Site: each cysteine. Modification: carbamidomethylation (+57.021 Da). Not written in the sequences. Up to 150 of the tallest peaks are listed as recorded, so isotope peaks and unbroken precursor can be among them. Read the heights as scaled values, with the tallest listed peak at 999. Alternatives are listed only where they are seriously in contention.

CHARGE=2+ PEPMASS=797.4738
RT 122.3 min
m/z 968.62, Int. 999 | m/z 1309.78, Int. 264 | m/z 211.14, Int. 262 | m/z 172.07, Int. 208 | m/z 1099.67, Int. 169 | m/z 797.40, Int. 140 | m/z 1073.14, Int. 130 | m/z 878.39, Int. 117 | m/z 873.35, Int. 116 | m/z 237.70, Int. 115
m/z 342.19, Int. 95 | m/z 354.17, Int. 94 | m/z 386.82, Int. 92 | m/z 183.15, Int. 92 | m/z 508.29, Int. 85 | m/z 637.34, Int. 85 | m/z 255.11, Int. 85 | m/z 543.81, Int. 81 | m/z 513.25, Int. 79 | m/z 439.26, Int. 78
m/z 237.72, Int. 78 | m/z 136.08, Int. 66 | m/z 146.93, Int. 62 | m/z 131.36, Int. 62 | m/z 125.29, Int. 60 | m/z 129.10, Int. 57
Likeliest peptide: GNLPLMPGLTQLVLK
Assignment confidence: 0.90
Molecular formula: C73H128N18O19S
Error: +0.4 ppm
Explained intensity: 57%
Backbone bonds with an ion: 4 of 14
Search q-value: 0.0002
Precursor neutral mass: 1592.933 Da
Peaks accounted for: 129.10: y1-H2O | 172.07: b2 | 183.15: int(LP-CO) | 211.14: int(LP) | 342.19: int(PLM) | 968.62: y9 | 1099.67: y10 | 1309.78: y12

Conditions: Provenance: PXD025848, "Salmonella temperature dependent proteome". Sample origin: Salmonella enterica subsp. enterica serovar Typhimurium str. 14028S. The sample: strain: 14028s (NCTC 12023); genotype: wild type; material: whole cell lysate; treatment: growth temperature 20 °C; medium: LB medium. For digestion, trypsin was used. Source instrument: Q Exactive.